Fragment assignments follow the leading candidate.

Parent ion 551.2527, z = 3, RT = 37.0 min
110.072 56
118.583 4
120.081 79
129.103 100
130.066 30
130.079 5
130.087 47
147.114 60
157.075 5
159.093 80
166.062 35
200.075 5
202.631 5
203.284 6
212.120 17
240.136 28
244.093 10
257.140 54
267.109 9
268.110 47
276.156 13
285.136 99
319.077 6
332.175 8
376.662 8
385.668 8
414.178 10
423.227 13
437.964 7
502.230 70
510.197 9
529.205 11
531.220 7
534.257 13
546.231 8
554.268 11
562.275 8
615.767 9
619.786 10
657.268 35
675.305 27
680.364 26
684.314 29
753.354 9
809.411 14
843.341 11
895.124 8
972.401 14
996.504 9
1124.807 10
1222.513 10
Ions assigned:
147.114	y(1)
276.156	y(2)
423.227	y(3)
212.120	y(3)²⁺
680.364	y(5)
809.411	y(6)
562.275	y(8)²⁺
619.786	y(9)²⁺
684.314	y(10)²⁺
502.230	y(11)³⁺
285.136	b(2)
414.178	b(3)
529.205	b(4)
657.268	b(5)
843.341	b(6)
972.401	b(7)
129.103	y(1)-H2O
130.087	y(1)-NH3
130.066	y(2)-NH3²⁺
534.257	y(4)-H2O
332.175	y(5)-NH3²⁺
675.305	y(10)-H2O²⁺
257.140	a(2)
244.093	internal DQ
267.109	internal HE
510.197	internal HEDQ
110.072	immonium H
120.081	immonium F
159.093	immonium W
Assignment: FHEDQWEKEFEK
P(correct): 99%
Also possible: none close
Theoretical neutral mass: 1650.7314 Da
Precursor mass error: +2.9 ppm
Matched intensity: 79%
Bonds covered: 10 of 11
Species: Homo sapiens
Neutral mass: 1650.736 Da

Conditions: Organism of origin: Homo sapiens. For these spectra the fragmentation method was HCD.